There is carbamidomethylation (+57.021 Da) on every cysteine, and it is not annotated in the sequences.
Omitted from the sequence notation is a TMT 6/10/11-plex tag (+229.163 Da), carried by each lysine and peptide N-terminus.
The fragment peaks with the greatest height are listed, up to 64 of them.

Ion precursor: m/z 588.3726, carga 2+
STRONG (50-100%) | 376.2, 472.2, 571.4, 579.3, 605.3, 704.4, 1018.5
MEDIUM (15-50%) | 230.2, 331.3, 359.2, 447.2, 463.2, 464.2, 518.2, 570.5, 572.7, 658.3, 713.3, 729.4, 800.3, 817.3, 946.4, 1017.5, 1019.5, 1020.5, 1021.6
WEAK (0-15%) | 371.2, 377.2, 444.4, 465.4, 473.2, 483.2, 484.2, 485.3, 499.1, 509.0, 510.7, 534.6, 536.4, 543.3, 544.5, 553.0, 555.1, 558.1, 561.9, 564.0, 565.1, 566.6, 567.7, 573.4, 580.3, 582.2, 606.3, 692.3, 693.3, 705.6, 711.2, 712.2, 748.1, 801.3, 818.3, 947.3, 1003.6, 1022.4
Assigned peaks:
376.2 → y1
447.2 → y2
518.2 → y3
605.3 → y4
704.4 → y5
817.3 → y6
359.2 → b1
472.2 → b2
571.4 → b3
658.3 → b4
729.4 → b5
800.3 → b6
331.3 → a1
543.3 → a3
579.3 → precursor-H2O++
377.2 → y1 iso1
473.2 → b2 iso1
606.3 → y4 iso1
801.3 → b6 iso1
818.3 → y6 iso1
Candidates:
- ELVSAAK [99%]
Modifications: only the fixed ones; Error: -1.8 ppm; Bond coverage: 6 of 6; From protein: Oligophrenin-1 (Ophn1, Q99J31); Residues: 468-474; Protein's organism: Mus musculus; Neutral mass: 1174.731 Da

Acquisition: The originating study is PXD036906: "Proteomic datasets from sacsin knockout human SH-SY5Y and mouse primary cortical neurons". The sample was obtained from Mus musculus. Digestion: trypsin. The fragments were produced by CID. Low-resolution MS/MS; allow 0.5 m/z on fragment masses.